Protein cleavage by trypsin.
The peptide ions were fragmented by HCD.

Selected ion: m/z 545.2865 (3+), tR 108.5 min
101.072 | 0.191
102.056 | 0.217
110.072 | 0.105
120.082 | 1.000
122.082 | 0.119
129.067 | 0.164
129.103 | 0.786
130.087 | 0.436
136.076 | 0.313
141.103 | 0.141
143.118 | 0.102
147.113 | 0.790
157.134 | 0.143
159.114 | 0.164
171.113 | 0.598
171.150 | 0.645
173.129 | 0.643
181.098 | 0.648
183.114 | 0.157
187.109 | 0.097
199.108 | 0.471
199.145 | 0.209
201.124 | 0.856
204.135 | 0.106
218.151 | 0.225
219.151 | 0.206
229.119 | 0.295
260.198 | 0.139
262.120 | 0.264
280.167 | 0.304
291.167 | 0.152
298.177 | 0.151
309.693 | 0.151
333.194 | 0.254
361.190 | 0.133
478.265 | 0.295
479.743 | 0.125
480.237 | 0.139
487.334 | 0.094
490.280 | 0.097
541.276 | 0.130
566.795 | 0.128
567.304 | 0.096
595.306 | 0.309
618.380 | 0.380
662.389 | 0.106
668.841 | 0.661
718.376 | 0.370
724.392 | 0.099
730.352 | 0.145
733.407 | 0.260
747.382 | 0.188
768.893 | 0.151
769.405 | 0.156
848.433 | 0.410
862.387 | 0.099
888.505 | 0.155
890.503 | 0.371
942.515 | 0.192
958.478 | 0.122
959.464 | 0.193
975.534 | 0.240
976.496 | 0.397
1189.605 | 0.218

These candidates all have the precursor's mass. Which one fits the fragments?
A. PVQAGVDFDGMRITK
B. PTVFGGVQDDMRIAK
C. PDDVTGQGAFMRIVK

Pick B, PTVFGGVQDDMRIAK. Matched b and y ions stand at 2 for A, 16 for B and 2 for C.

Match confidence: 99%
Matched peaks: imm Q at 101.072; imm F at 120.082; y(1)-H2O at 129.103; y(1)-NH3 at 130.087; y(1) at 147.113; a(2) at 171.113; b(2)-H2O at 181.098; b(2) at 199.108; y(2)-NH3 at 201.124; y(2) at 218.151; internal FGG at 262.120; b(3)-H2O at 280.167; b(3) at 298.177; y(5) 2+ at 309.693; internal VFGG at 361.190; y(8)-H2O 2+ at 479.743; y(8)-NH3 2+ at 480.237; y(4) at 487.334; b(6)-H2O at 541.276; y(10) 2+ at 566.795; y(11) 2+ at 595.306; y(5) at 618.380; y(12) 2+ at 668.841; y(13) 2+ at 718.376; y(6) at 733.407; y(14) 2+ at 768.893; y(7) at 848.433; y(8)-H2O at 958.478; y(8)-NH3 at 959.464; y(8) at 976.496; y(11) at 1189.605